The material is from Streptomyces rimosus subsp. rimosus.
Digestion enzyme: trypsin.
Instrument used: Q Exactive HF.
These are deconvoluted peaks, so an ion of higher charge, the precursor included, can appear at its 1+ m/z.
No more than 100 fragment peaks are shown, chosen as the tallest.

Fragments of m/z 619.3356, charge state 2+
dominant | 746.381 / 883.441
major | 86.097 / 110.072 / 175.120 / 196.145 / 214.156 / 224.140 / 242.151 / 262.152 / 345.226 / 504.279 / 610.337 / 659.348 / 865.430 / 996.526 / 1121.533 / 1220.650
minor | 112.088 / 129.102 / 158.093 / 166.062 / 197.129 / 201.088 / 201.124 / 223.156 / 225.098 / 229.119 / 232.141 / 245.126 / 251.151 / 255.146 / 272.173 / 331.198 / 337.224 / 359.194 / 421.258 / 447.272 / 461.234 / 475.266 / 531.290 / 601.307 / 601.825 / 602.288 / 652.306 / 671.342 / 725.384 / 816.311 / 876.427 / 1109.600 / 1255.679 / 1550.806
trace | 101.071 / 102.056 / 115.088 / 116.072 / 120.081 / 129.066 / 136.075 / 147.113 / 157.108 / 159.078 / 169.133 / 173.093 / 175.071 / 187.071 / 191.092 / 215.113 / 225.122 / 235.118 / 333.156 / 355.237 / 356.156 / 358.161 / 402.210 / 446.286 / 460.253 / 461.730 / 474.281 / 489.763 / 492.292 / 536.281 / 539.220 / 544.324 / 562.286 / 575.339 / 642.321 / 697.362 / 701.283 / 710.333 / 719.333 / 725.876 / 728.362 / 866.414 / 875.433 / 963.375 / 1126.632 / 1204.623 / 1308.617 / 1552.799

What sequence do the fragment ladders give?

The 2+ precursor ion, m/z 619.3356, has neutral mass 1236.657 Da.

From a start of water plus a proton (19.018), the y ions read from the C-terminal end:
y1 175.120: +156.102 = R
y2 232.141: +57.021 = G
y3 345.226: +113.085 = L/I
y4 460.253: +115.027 = D
y5 531.290: +71.037 = A
y6 659.348: +128.058 = Q
y7 746.381: +87.033 = S
y8 883.441: +137.060 = H
y9 996.526: +113.085 = L/I
y10 1109.600: +113.074 = L/I
End of the y ladder to MH+: 128.06 = Q

Stepping through the b ions from the N-terminus, beginning from a proton (1.007):
b2 242.151: +241.144 = a gap that could be L/I + Q
b3 355.237: +113.086 = L/I
b4 492.292: +137.055 = H

Matched peptide: QIIHSQADIGR. Calculated mass: 1236.657 Da. These steps cannot tell L from I.

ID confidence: very strong, 99%
Matched peaks: {"175.12": "y1", "232.14": "y2", "345.23": "y3", "460.25": "y4", "531.29": "y5", "659.35": "y6", "746.38": "y7", "883.44": "y8", "996.53": "y9", "1109.60": "y10", "242.15": "b2", "355.24": "b3", "492.29": "b4", "157.11": "y1-H2O", "158.09": "y1-NH3", "215.11": "y2-NH3", "642.32": "y6-NH3", "865.43": "y8-H2O", "866.41": "y8-NH3", "489.76": "y9-H2O 2+", "224.14": "b2-H2O", "225.12": "b2-NH3", "337.22": "b3-H2O", "474.28": "b4-H2O", "475.27": "b4-NH3", "875.43": "b8-H2O", "876.43": "b8-NH3", "101.07": "a1", "214.16": "a2", "610.34": "prec-H2O 2+", "159.08": "internal AD-CO", "187.07": "internal AD", "201.12": "internal DI-CO", "223.16": "internal IH-CO", "225.10": "internal HS", "229.12": "internal DI", "251.15": "internal IH", "86.10": "immonium L/I", "110.07": "immonium H", "112.09": "immonium R-NH3"}